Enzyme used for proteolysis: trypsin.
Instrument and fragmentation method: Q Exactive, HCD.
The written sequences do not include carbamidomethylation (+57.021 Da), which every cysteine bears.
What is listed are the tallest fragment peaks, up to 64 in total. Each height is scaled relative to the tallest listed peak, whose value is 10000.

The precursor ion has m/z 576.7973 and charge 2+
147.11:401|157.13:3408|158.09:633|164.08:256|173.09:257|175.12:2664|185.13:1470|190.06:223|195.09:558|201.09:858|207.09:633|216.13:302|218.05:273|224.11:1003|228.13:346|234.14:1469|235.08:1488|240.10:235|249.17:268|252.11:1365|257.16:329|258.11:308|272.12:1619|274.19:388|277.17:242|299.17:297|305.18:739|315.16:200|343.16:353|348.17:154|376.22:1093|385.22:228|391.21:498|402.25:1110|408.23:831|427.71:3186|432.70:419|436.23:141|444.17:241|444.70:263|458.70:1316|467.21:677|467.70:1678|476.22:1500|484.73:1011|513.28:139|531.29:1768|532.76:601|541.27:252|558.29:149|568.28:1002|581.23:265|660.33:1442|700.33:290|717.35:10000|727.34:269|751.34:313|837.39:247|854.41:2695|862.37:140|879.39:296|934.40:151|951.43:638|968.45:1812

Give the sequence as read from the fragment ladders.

Neutral mass 1151.580 Da (precursor m/z 576.7973, 2+).

From the C-terminus, the y series, with water plus one proton (19.018) as its origin:
y1 175.12: +156.10 = R
y2 274.19: +99.07 = V
y3 402.25: +128.06 = Q
y4 531.29: +129.04 = E
y5 660.33: +129.04 = E
y6 717.35: +57.02 = G
y7 854.41: +137.06 = H
y8 968.45: +114.04 = N
From the final y ion to the full peptide (MH+): 184.14 = perhaps A + L/I (order unknown)

With a proton (1.007) as the starting point, the b ladder from the N-terminus reads:
b2 185.13: +184.12 = perhaps A + L/I (order unknown)
b3 299.17: +114.04 = N
b4 436.23: +137.06 = H
b ion 751.34: +315.11 = perhaps E + W (order unknown)
b ion 879.39: +128.05 = Q
From the end of the b ladder to the whole peptide (MH+, less water): 255.19 = perhaps R + V (order unknown)

Reading, N- to C-terminus: {184.12}NHGEEQVR (unresolved stretches are given as masses).

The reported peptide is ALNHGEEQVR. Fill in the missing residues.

184.12: AL, 184.121 by calculation
Calculated mass 1151.568 Da; observed 1151.580 Da.

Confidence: 0.90
Peaks accounted for:
ion	m/z
a2	157.13
y1-NH3	158.09
y1	175.12
b2	185.13
internal HG	195.09
internal NH-CO	224.11
internal LN	228.13
internal EQ-H2O	240.10
internal NH	252.11
y2-NH3	257.16
internal EQ	258.11
y2	274.19
b3	299.17
y3-NH3	385.22
y3	402.25
a4	408.23
y7++	427.71
b4	436.23
internal GEEQ	444.17
y8++	484.73
y4-H2O	513.28
y4	531.29
y9-NH3++	532.76
y9++	541.27
precursor-NH3++	568.28
y5	660.33
y6-NH3	700.33
y6	717.35
b7	751.34
y7-NH3	837.39
y7	854.41
b8-NH3	862.37
b8	879.39
y8-NH3	951.43
y8	968.45